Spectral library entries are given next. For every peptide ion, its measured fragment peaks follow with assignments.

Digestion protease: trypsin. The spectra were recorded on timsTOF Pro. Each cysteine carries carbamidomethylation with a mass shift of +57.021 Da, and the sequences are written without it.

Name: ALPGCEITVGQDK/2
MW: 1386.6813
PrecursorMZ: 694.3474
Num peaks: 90
244.089 1
267.111 1
315.110 2 int(PGC)
317.106 2
319.108 1
344.179 1 int(EIT)
345.165 2
383.249 2
384.240 2
386.135 1
400.181 1 int(VGQD)
422.202 1
423.168 1
444.151 1
447.215 6 y4+
448.162 1
471.237 1
476.245 1
508.239 1
528.760 2
529.244 1
546.289 8 y5+
547.778 2
557.232 2
568.280 1
574.832 1
578.739 2
581.651 1
594.275 3
594.317 1
597.322 2
602.326 2
603.783 2
604.270 2
622.271 2
625.260 1
647.336 13 y6+
647.775 1
649.336 4
651.305 2
651.337 2
658.293 1
658.345 2
660.309 1
660.838 2
661.290 1
664.273 1
664.359 1
664.780 1
668.729 2
673.856 1
676.741 1
684.883 2
685.342 3 prec-H2O++
686.833 3
719.300 1
739.343 3
741.330 1
757.354 2
759.314 1
760.409 2
760.429 4 y7+
762.407 1
786.398 1
788.371 6
792.399 1
797.371 1
814.373 1
855.449 1
871.448 1 y8-H2O+
872.444 1 y8-NH3+
885.523 1
889.464 5 y8+
890.535 1
924.462 1
925.436 1
942.435 1
984.371 1
1027.471 1
1032.465 1 y9-NH3+
1049.500 3 y9+
1057.441 1
1058.463 2
1063.480 1
1089.526 1
1094.601 1
1103.530 2
1106.514 9 y10+
1203.563 100 y11+
1203.607 1
Confidence in the match: 99%

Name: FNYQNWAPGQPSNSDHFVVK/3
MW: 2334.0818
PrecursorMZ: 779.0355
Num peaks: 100
250.132 5
283.139 7 int(PGQ)
328.170 4
334.175 5
362.135 4
372.168 6
396.661 4
406.169 5 int(NYQ)
412.159 4
425.177 16 b3+
444.535 5
473.740 5
484.195 4
494.243 5
500.226 16 int(QNWA)
519.211 4
535.894 5
553.242 8 b4+
553.275 4
553.782 16
556.281 5 y10-H2O++
561.774 4
564.401 6
565.283 48 y10++
569.288 4
569.662 4
569.750 8
570.294 5
584.268 5
600.785 4
602.348 11
602.653 4
610.481 4
611.361 6
615.298 5
630.381 5
634.297 4
646.267 5
646.972 4
650.253 15 b5-NH3+
653.439 5
659.244 6
663.289 8
667.278 11 b5+
676.721 5
680.636 4
689.300 13
691.471 8
697.841 8 y13-NH3++
698.338 10 y13-NH3++ isotope
700.256 4
704.581 6
707.274 7
707.850 9
717.267 5
725.264 5
727.295 5
728.596 4
728.918 4
738.331 4
748.071 5
774.013 8
791.310 9
825.377 14
825.904 4 y15-H2O++
831.430 12 y7+
836.332 12 b6-NH3+
845.436 13
854.372 10
884.396 8
885.391 8
892.460 5
907.371 22 b7-NH3+
924.394 18 b7+
928.464 6
945.415 7
945.474 8 y8+
947.955 6
1008.501 11
1028.614 5
1029.975 12
1032.509 5 y9+
1037.484 5 y18++
1050.461 4
1064.495 5
1095.013 5
1111.556 6 y10-H2O+
1117.502 4
1118.518 11
1129.559 100 y10+
1131.045 4
1239.598 18 y11-H2O+
1411.693 98 y13+
1412.593 13
1482.734 45 y14+
1668.808 15 y15+
1781.845 16
1910.911 14 y17+
2075.985 11
2402.022 7
Confidence in the match: 99%

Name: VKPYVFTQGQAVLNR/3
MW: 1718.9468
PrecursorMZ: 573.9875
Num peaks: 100
229.171 13
272.132 9 y2-NH3+
284.203 10
286.149 10
286.194 12
314.307 10
344.194 20
357.195 12
358.213 11
363.143 15
368.191 9
382.422 17
386.734 18
388.196 16
389.215 17 int(KPY)
394.811 19
398.207 11
402.244 11 y3+
403.240 26
404.259 20
413.244 9
434.242 13
444.287 12
459.358 12
474.232 13
476.241 10
480.270 11
484.284 10 y4-NH3+
484.761 16 y9-H2O++
490.267 12
491.234 13
500.248 17
501.313 30 y4+
502.010 10
507.262 17 int(PYVF)
508.261 20
516.279 19
519.112 13
534.234 15
543.288 12
545.226 11
552.297 14
559.296 24
562.299 12
572.349 100 y5+
577.772 11
579.309 15
589.354 14
597.249 15
606.193 18
606.333 16
608.330 9 y11-NH3++
609.307 16
610.753 12
618.336 11
625.248 10
626.335 10
638.781 11
648.354 9
661.266 19
666.331 9
671.290 11
675.275 13
675.896 12
679.292 9
679.317 17
690.372 13
693.404 10
700.413 12 y6+
717.338 11
718.349 18
718.382 10
730.390 13
734.426 12 b6+
734.802 9
737.811 10
740.403 23 y7-NH3+
743.580 9
746.898 9 y13++
749.360 10
757.433 68 y7+
766.789 21
771.841 15
798.449 9
813.446 17
818.470 12
821.271 15
860.385 12
867.462 26
869.571 10
877.433 10
883.454 9
894.447 11
895.434 10
904.446 12
925.470 10
928.491 12
986.532 22 y9+
1078.523 9
1232.673 10 y11+
Confidence in the match: 99%